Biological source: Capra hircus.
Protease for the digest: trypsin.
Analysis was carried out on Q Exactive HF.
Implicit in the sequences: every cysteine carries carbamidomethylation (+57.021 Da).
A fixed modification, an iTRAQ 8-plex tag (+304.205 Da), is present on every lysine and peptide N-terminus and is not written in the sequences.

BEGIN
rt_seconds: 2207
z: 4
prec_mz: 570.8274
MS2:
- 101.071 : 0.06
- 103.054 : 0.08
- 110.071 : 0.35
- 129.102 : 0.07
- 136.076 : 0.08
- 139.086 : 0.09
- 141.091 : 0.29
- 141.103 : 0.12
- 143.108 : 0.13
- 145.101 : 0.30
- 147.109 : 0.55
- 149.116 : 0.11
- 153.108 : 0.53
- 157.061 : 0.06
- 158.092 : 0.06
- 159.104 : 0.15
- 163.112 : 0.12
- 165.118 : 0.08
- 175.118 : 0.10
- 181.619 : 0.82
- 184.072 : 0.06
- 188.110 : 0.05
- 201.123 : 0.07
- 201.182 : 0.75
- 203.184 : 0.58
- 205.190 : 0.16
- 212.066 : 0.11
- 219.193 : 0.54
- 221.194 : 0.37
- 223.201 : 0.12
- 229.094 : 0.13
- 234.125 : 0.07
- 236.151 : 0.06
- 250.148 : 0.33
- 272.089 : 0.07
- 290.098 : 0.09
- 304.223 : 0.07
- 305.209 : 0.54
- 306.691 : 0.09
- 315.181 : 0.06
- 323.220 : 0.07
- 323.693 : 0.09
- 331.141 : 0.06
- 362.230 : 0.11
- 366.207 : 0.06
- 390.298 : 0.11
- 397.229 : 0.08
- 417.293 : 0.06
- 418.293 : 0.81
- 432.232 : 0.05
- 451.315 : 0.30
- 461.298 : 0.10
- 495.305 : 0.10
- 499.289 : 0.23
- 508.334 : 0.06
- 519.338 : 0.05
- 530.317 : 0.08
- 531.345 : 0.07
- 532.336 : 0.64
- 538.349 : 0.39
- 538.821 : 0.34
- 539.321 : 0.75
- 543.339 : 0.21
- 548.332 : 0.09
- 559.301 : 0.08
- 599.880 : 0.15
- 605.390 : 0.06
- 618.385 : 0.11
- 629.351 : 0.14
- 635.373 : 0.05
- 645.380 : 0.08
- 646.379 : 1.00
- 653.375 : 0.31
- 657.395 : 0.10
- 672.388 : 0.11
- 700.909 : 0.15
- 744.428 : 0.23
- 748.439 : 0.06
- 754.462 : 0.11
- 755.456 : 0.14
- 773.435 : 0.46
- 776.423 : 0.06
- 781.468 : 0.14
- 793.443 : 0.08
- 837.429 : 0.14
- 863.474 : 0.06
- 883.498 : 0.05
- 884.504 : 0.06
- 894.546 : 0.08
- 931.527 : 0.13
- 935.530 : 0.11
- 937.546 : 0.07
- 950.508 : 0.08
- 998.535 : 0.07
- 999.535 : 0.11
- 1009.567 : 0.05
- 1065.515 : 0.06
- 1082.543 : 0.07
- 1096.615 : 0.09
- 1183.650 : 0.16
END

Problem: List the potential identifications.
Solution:
* INNFSSDIKDSK (prob. 99%)

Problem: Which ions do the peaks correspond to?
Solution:
* 451.315 = y1+
* 538.349 = y2+
* 653.375 = y3+
* 543.339 = y4++
* 599.880 = y5++
* 657.395 = y6++
* 700.909 = y7++
* 744.428 = y8++
* 418.293 = b1+
* 532.336 = b2+
* 646.379 = b3+
* 793.443 = b4+
* 1082.543 = b7+
* 629.351 = b3-NH3+
* 776.423 = b4-NH3+
* 1065.515 = b7-NH3+
* 863.474 = b10-NH3++
* 390.298 = a1+
* 618.385 = a3+
* 290.098 = int. SSD
* 305.209 = intact tag

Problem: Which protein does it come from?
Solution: Lymphocyte cytosolic protein 1 (A0A8C2SCE6), residues 308 to 319; it is shared, with other genes numbering 3.

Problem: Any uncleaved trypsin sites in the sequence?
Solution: After K9; 1 in total.

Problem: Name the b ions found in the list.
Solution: b1, b2, b3, b4 and b7.

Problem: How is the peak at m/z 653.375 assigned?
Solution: m/z 653.375, ion y3+, the last 3 residues (DSK), charge 1+.